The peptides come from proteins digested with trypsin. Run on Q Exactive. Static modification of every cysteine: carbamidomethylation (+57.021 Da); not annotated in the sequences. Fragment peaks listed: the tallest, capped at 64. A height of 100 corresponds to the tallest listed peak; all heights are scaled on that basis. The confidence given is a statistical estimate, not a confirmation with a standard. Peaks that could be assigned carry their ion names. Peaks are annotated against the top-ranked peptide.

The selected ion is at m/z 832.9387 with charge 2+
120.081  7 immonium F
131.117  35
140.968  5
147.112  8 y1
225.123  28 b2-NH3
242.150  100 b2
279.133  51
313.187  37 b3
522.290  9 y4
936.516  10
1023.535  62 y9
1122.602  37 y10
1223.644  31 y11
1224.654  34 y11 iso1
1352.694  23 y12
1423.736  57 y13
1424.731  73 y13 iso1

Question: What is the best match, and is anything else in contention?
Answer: LQAETVSAETLDFLK
Certainty: confident, 99%

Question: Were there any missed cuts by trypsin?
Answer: Count: 0.

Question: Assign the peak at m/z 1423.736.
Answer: m/z 1423.736, ion y13, the last 13 residues (AETVSAETLDFLK), charge 1+.

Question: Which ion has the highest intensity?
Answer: That's b2 at m/z 242.150, in other words the first 2 residues (LQ), charge 1+.